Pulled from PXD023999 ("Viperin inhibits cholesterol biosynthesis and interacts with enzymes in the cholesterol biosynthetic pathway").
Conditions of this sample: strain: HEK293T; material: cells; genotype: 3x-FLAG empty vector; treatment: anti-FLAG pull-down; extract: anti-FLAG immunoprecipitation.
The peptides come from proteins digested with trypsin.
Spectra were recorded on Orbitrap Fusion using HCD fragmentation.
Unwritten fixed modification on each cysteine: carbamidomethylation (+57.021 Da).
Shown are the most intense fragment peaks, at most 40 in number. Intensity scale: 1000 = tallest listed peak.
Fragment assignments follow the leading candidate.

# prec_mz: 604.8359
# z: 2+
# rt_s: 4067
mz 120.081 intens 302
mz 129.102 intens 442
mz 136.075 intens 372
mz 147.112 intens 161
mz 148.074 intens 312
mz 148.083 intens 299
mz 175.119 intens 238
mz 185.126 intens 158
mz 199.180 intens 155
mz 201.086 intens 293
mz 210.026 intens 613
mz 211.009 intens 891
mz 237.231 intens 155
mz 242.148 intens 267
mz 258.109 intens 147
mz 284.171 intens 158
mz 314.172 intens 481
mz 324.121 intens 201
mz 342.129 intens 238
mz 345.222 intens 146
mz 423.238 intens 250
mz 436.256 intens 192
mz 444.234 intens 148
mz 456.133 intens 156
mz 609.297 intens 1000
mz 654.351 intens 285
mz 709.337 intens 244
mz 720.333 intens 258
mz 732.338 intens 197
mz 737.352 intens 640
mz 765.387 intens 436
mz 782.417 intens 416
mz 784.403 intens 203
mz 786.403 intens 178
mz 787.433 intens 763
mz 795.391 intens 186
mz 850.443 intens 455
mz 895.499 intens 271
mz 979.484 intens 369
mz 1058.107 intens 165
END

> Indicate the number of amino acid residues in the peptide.
Residues: 10.

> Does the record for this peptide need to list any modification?
No.

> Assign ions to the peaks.
y1 +K 147.112, y2 +H 284.171, y5 +ELQ 654.351, y6 +Q 782.417, y7 +I 895.499, b2 +EA 201.086, b3 +L 314.172, y1-H2O 129.102, y6-NH3 765.387

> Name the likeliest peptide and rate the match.
EALIQELQHK 0.99

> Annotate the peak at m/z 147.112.
m/z 147.112 is assigned as y1, that is, the last residue (K), charge 1+.